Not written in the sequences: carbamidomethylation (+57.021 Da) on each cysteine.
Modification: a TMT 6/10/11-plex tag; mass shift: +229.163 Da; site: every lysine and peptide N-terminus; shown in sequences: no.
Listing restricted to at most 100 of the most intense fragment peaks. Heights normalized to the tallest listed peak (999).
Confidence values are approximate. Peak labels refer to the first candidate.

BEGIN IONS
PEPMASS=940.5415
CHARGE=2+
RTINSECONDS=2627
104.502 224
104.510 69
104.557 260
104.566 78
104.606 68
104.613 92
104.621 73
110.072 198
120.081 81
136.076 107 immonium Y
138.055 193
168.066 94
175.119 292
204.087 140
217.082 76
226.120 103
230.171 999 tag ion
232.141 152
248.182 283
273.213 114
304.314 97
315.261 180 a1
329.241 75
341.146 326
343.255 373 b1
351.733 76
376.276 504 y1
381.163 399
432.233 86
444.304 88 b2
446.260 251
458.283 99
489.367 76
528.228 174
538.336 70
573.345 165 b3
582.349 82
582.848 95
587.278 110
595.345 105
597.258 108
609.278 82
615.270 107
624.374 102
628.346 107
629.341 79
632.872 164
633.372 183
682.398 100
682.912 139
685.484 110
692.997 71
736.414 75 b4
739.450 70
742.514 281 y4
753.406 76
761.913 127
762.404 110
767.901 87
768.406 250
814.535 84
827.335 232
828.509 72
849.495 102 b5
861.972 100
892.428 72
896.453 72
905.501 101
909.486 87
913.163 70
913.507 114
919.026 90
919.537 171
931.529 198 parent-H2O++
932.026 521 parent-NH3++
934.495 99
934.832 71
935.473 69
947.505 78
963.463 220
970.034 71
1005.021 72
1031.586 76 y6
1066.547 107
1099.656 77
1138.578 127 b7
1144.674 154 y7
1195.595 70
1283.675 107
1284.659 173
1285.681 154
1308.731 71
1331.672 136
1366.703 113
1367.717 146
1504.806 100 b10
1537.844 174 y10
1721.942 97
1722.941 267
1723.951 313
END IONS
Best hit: ITEYLCEPLRK
Match confidence: 0.99
Mods: only the fixed ones; Molecular formula: C79[13C]8H144N18[15N]2O23S; Calculated mass: 1879.0643 Da; Mass error: +2.2 ppm; Intensity explained: 29%; Bonds covered: 7 of 10; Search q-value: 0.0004; Residues the ladder does not order: C6-E7, P8-R10

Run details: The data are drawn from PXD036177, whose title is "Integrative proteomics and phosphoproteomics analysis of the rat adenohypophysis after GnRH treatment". Species sampled: Rattus norvegicus. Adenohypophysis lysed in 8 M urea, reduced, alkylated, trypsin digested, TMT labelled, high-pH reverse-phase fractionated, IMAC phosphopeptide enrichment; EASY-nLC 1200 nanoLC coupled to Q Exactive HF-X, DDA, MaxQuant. Sample conditions: material: adenohypophysis; multiplexed conditions: negative control and GnRH (gonadorelin) treated. Proteins were subjected to digestion with trypsin. MS/MS fragmentation: HCD.